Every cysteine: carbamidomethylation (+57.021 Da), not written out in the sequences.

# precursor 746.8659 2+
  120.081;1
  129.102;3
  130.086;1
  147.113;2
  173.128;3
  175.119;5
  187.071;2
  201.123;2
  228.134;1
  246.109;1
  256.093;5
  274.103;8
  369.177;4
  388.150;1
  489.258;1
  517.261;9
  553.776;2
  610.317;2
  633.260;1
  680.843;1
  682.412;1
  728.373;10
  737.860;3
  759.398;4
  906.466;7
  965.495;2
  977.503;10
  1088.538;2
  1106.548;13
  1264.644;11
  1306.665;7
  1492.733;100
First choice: DASIEAFNKPGSEK
Certainty: high
Not ruled out: nothing close
Mass error: -2.2 ppm
Labelled peaks:
p: 1492.733
y10: 1106.548
y9: 977.503
y5: 517.261
b3: 274.103
y12: 1306.665
y8: 906.466
b3-18: 256.093
y7: 759.398
b4-18: 369.177
p-18^2: 737.860
y1-18: 129.102
y10-18: 1088.538
y1: 147.113
y11^2: 610.317
b2: 187.071
y10^2: 553.776
a3: 246.109
y1-17: 130.086
y13-17^2: 680.843
y9^2: 489.258
immonium F: 120.081

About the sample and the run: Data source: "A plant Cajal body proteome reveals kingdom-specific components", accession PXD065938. Organism: Nicotiana benthamiana. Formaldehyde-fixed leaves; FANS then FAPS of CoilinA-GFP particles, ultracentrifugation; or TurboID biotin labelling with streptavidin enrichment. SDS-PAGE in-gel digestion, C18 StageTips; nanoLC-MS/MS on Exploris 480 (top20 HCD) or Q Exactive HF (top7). Recorded for this sample: material: leaf nuclear fractions and isolated Cajal bodies; extract: fluorescence-activated sorted nuclei and particles, crosslink reversed; method: label-free, Orbitrap Exploris 480, top20 HCD; pooled peak list. enzyme=trypsin. These are deconvoluted peaks, so an ion of higher charge, the precursor included, can appear at its 1+ m/z.